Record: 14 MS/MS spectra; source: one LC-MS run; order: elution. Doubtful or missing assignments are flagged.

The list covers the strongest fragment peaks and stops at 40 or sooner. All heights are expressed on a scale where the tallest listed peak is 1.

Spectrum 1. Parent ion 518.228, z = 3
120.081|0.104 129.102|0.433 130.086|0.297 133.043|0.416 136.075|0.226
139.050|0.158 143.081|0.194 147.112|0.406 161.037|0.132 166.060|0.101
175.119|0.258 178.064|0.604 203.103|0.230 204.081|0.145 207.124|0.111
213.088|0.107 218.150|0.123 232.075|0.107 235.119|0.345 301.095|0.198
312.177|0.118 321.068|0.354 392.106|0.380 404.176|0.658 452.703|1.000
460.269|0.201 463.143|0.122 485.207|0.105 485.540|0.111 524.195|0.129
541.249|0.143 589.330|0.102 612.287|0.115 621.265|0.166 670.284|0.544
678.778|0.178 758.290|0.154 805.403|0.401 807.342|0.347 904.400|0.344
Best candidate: VPDAC[Carbamidomethyl]FNHNGEHR, probability 80%
Assigned peaks:
ion	m/z
y1	175.119
y2	312.177
y5	612.287
y11++	678.778
y12+++	485.207
imm. F	120.081
imm. C(cam)	133.043
y12+++ 13C	485.540

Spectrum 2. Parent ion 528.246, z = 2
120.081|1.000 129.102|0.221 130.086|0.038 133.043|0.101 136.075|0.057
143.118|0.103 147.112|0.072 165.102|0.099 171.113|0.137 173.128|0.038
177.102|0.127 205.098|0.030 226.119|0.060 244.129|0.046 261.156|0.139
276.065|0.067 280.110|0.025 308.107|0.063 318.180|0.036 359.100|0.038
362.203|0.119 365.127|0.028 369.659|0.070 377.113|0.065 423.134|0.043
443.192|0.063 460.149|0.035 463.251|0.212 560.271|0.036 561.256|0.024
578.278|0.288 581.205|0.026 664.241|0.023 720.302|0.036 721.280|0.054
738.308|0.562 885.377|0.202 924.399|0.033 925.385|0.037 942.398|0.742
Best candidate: LGFC[Carbamidomethyl]DTTNK, probability 99%
Backbone bonds with an ion: 8 of 8 | From protein: Complement C1q subcomponent subunit A (C1QA, P02745) | Residues the ladder does not order: none
Assigned peaks:
ion	m/z
y1	147.112
y2	261.156
y3	362.203
y4	463.251
y5	578.278
y6	738.308
y6++	369.659
y7	885.377
y7++	443.192
y8	942.398
b2	171.113
b3	318.180
y1-H2O	129.102
y1-NH3	130.086
y2-NH3	244.129
y5-H2O	560.271
y5-NH3	561.256
y6-H2O	720.302
y6-NH3	721.280
a2	143.118
internal GF-CO	177.102
internal GF	205.098
internal C[Carbamidomethyl]D	276.065
internal FC[Carbamidomethyl]-CO	280.110
internal FC[Carbamidomethyl]	308.107
internal C[Carbamidomethyl]DT-H2O	359.100
internal GFC[Carbamidomethyl]	365.127
internal C[Carbamidomethyl]DT	377.113
internal FC[Carbamidomethyl]D	423.134
imm. F	120.081
imm. C(cam)	133.043

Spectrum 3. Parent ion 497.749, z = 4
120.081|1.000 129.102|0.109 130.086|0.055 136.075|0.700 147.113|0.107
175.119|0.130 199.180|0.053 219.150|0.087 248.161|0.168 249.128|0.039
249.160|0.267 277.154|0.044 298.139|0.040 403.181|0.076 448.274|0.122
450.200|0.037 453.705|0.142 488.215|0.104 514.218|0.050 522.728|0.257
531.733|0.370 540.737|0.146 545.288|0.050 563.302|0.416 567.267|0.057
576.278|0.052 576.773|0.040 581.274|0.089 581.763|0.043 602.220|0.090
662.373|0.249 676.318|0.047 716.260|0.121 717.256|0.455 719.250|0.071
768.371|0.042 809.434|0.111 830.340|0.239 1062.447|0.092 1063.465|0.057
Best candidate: SNHSLHETSSVFVDSLTK, probability 99%
Backbone bonds with an ion: 10 of 17 | From protein: Filamin-A (FLNA, P21333) | Residues the ladder does not order: S1-H6, S15-L16
Assigned peaks:
ion	m/z
y1	147.113
y2	248.161
y4	448.274
y5	563.302
y6	662.373
y7	809.434
b6	676.318
b7++	403.181
b8++	453.705
b10++	540.737
y1-H2O	129.102
y1-NH3	130.086
y5-H2O	545.288
b9-H2O++	488.215
b10-H2O	1062.447
b10-H2O++	531.733
b11-H2O++	581.274
b11-NH3++	581.763
imm. F	120.081

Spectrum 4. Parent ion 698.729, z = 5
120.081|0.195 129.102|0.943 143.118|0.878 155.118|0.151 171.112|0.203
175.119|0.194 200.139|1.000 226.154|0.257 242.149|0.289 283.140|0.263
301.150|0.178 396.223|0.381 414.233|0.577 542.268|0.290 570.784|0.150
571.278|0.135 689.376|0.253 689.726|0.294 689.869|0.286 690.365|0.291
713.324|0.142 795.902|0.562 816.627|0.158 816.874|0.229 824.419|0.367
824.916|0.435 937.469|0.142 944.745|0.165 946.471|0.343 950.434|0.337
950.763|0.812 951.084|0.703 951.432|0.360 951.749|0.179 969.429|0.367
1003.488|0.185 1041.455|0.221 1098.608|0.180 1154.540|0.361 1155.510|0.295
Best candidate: no reliable match

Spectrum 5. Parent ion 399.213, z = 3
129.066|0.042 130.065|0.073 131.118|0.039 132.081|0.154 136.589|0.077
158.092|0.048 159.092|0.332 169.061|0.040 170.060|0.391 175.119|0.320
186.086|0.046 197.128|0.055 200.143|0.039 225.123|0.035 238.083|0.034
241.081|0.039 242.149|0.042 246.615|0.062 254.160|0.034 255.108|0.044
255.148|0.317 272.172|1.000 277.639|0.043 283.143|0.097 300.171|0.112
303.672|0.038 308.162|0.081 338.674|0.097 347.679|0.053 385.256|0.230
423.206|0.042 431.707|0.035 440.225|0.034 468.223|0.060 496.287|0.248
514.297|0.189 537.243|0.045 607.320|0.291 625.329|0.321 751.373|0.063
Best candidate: WLQGS[Dehydrated]QELPR, probability 85%
Backbone bonds with an ion: 5 of 9 | Residues the ladder does not order: W1-L2, Q3-Q6
Assigned peaks:
ion	m/z
y1	175.119
y2	272.172
y2++	136.589
y3	385.256
y4	514.297
b2	300.171
y1-NH3	158.092
y2-H2O	254.160
y2-NH3	255.148
y4-H2O	496.287
y5-NH3	625.329
y6-NH3++	347.679
y7-NH3	751.373
b4-NH3	468.223
b5-NH3	537.243
internal QG	186.086
internal LQ	242.149
internal QGS[Dehydrated]	255.108
imm. W	159.092

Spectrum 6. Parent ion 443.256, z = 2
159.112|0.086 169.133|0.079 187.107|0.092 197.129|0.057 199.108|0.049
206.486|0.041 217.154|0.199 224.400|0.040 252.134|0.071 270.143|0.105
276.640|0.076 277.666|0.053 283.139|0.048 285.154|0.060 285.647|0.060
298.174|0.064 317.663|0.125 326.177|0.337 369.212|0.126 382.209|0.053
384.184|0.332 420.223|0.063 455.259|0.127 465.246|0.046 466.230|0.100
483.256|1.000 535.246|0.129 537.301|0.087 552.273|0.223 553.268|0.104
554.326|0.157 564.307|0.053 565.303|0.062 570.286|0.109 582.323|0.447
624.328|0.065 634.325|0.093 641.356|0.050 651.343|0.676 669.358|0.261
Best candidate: VPTANVSVV, probability 95%
Backbone bonds with an ion: 6 of 8 | From protein: Glyceraldehyde-3-phosphate dehydrogenase (GAPDH, P04406) | Residues the ladder does not order: V1-P2
Assigned peaks:
ion	m/z
y2	217.154
b2	197.129
b3	298.174
b4	369.212
b5	483.256
b6	582.323
b7	669.358
b5-H2O	465.246
b5-NH3	466.230
b6-H2O	564.307
b6-NH3	565.303
b7-H2O	651.343
a2	169.133
a5	455.259
a6	554.326
a7	641.356
internal VS-CO	159.112
internal VS	187.107
internal PT	199.108
internal PTA-H2O	252.134
internal PTA	270.143
internal ANV	285.154
internal PTAN	384.184
internal PTANVS	570.286

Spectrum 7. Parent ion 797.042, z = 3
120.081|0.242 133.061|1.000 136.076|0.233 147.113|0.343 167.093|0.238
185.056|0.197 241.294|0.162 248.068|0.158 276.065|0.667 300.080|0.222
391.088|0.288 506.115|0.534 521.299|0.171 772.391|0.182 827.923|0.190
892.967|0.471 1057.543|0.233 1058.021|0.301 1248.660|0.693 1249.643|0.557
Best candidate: DC[Carbamidomethyl]DDVLQTH[Carbamidomethyl]PSGTQSGIFNIK, probability 40%
Assigned peaks:
ion	m/z
y1	147.113
y4	521.299
y12	1248.660
y14++	772.391
y16++	892.967
y19++	1057.543
b2	276.065
b3	391.088
b4	506.115
y15-NH3++	827.923
a2	248.068
imm. F	120.081

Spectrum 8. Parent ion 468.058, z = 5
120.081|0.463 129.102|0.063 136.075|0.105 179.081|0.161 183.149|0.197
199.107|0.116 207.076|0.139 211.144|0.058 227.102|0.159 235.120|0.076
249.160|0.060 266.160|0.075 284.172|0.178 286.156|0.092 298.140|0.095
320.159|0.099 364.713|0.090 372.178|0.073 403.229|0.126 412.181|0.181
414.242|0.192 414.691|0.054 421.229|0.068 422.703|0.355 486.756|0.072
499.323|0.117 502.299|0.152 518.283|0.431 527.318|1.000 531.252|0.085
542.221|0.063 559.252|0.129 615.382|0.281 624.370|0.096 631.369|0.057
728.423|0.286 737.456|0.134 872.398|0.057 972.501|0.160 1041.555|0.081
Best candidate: KGEVLPLPEANFPS[Dehydrated]FPLPHHK, probability 70% or KGEVLPLPE[Dehydrated]ANFPSFPLPHHK, probability 15%
From protein: Histidine-rich glycoprotein (HRG, P04196)
Assigned peaks for the first candidate:
ion	m/z
y2	284.172
y3	421.229
y4	518.283
y5	631.369
y6	728.423
y6++	364.713
y9	1041.555
b5	527.318
b6	624.370
b7	737.456
y1-H2O	129.102
y2-H2O	266.160
b3-NH3	298.140
b4-NH3++	199.107
a5	499.323
internal LP-CO	183.149
internal LP	211.144
internal PE	227.102
internal PH	235.120
internal PHH	372.178
internal PEAN	412.181
internal PEANF	559.252
imm. F	120.081

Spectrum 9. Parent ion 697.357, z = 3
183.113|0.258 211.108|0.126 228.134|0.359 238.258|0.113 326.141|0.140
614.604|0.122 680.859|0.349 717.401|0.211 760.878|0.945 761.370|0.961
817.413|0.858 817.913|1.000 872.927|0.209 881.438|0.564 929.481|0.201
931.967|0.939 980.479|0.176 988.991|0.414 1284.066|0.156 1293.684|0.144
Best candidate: LNTQLC[Carbamidomethyl]QFRPDAFGGLPR, probability 90%
Backbone bonds with an ion: 8 of 17 | From protein: Carboxypeptidase N subunit 2 (CPN2, P22792) | Residues the ladder does not order: Q7-R9, P10-D11, A12-R18
Assigned peaks:
ion	m/z
y7	717.401
y9	929.481
y12++	680.859
y13++	760.878
y14++	817.413
y15++	881.438
y16++	931.967
y17++	988.991
b2	228.134
y15-NH3++	872.927
y17-NH3++	980.479
b2-NH3	211.108
y14++ 13C	817.913

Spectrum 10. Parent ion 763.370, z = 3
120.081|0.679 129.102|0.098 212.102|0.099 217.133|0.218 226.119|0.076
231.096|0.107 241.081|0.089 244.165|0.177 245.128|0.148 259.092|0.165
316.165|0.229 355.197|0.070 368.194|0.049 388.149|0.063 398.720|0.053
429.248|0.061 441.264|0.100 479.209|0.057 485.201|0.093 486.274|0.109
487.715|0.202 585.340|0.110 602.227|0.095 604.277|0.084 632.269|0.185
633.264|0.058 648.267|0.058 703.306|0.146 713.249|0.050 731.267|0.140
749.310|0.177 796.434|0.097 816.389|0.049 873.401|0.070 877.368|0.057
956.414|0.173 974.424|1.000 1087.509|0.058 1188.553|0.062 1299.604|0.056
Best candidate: [Glu->pyro-Glu]-EEFPFALGVQTLPQTC[Carbamidomethyl]DEPK, probability 40%
Assigned peaks:
ion	m/z
y2	244.165
y5	648.267
y6	749.310
y7	877.368
y8	974.424
y8++	487.715
y9	1087.509
y10	1188.553
b2	241.081
b3	388.149
b4	485.201
b5	632.269
b6	703.306
b7	816.389
y1-H2O	129.102
y3-H2O	355.197
y8-H2O	956.414
a5	604.277
internal FP-CO	217.133
internal PQ	226.119
internal FP	245.128
internal PFA	316.165
internal PFAL	429.248
internal PFALGV	585.340
internal PQTC[Carbamidomethyl]DE	731.267
imm. F	120.081

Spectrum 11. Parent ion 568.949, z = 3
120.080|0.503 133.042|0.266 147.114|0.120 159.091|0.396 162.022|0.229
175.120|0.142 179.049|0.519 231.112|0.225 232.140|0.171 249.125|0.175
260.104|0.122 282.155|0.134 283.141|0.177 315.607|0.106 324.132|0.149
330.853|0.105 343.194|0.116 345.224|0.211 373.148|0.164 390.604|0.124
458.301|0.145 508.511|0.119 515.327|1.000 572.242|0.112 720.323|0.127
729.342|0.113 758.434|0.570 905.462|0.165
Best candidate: GNGVQC[Carbamidomethyl]LAM[Oxidation]GWGLLGR, probability 99%
Backbone bonds with an ion: 8 of 15 | From protein: Neutrophil elastase (ELANE, P08246) | Residues the ladder does not order: G1-L7, G10-W11
Assigned peaks:
ion	m/z
y1	175.120
y2	232.140
y3	345.224
y4	458.301
y5	515.327
y7	758.434
y8	905.462
b7	729.342
imm. C(cam)	133.042
imm. W	159.091

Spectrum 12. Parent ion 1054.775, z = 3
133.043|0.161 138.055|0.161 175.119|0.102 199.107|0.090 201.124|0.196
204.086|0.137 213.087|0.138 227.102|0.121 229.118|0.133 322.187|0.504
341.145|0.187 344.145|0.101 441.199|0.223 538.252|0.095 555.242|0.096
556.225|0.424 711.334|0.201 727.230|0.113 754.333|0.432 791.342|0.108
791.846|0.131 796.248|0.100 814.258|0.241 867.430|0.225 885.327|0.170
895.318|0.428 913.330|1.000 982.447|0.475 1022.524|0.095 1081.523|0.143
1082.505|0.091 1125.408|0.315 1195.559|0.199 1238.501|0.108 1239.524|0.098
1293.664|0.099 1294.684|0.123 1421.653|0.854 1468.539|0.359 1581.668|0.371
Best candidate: DDFDHD[Dehydrated]SVPDIDDIC[Carbamidomethyl]PENVDISETDFR, probability 20% or D[Dehydrated]DFDHDSVPDIDDIC[Carbamidomethyl]PENVDISETDFR, probability 20% or DD[Dehydrated]FDHDSVPDIDDIC[Carbamidomethyl]PENVDISETDFR, probability 20% or DDFD[Dehydrated]HDSVPDIDDIC[Carbamidomethyl]PENVDISETDFR, probability 20%
From protein: Thrombospondin-1 (THBS1, P07996)
Assigned peaks for the first candidate:
ion	m/z
y1	175.119
y2	322.187
y4	538.252
y6	754.333
y7	867.430
y8	982.447
y9	1081.523
y10	1195.559
y12	1421.653
y12++	711.334
y13	1581.668
y13++	791.342
b6	727.230
b7	814.258
b8	913.330
b10	1125.408
b11	1238.501
b13	1468.539
b7-H2O	796.248
b8-H2O	895.318
b22-H2O++	1239.524
internal PE-CO	199.107
internal IS	201.124
internal PD	213.087
internal PE	227.102
internal DI	229.118
internal PEN	341.145
internal DID	344.145
internal PDID	441.199
internal PENVD	555.242
internal PDIDD	556.225
imm. C(cam)	133.043
y13++ 13C	791.846

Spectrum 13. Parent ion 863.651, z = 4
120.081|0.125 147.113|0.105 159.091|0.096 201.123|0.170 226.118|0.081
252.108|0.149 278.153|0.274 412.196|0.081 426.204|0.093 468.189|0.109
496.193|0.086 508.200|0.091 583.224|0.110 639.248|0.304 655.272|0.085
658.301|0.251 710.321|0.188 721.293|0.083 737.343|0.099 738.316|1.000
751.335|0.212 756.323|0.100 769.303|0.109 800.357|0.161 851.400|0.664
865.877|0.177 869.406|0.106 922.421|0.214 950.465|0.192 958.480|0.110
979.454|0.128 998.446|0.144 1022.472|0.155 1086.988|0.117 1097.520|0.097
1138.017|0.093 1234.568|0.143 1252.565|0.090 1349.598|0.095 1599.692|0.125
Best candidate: NHSEGGGVIVNNTESILMSYDHVELTFN[Deamidated]DMK, probability 95%
Backbone bonds with an ion: 21 of 30 | From protein: WW domain-binding protein 2 (WBP2, Q969T9) | Residues the ladder does not order: N1-H2, S3-E4, N11-T13, S15-I16, S19-Y20, N28-D29
Assigned peaks:
ion	m/z
y1	147.113
y2	278.153
y4	508.200
y5	655.272
y6	756.323
y7	869.406
y8	998.446
y9	1097.520
y10	1234.568
y10+++	412.196
y11	1349.598
y13	1599.692
y13++	800.357
y14++	865.877
y15++	922.421
y17++	1022.472
y18++	1086.988
b2	252.108
b4	468.189
b7	639.248
b8	738.316
b9	851.400
b9++	426.204
b10	950.465
b8-NH3	721.293
a8	710.321
internal SI	201.123
imm. F	120.081

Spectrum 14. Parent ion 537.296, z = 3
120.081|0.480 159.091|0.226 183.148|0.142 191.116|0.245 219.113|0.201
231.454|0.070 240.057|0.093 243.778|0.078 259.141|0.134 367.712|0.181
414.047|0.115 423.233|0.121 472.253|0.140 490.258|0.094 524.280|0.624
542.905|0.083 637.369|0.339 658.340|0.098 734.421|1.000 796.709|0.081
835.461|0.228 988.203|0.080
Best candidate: FALWSAVTPLTFTR, probability 90%
Backbone bonds with an ion: 6 of 13 | From protein: Matrix metalloproteinase-9 (MMP9, P14780) | Residues the ladder does not order: F1-A2, L3-V7, F12-R14
Assigned peaks:
ion	m/z
y3	423.233
y4	524.280
y5	637.369
y6	734.421
y6++	367.712
y7	835.461
b2	219.113
y2-NH3	259.141
b6-H2O	658.340
a2	191.116
imm. F	120.081
imm. W	159.091

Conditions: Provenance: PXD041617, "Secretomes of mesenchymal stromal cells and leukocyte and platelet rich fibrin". Sample organism: Homo sapiens. Conditioned media (48 h supplement-free culture or L-PRF), 3 kDa ultrafiltration, BCA assay, 10 µg protein trypsin digested; 0.5 µg peptides on Ultimate 3000 nano-LC with Orbitrap Exploris 480, label-free quantitation. Conditions of this sample: material: L-PRF conditioned medium; extract: conditioned medium, 3 kDa ultrafiltration. Proteins were digested with trypsin. Frag. method: HCD.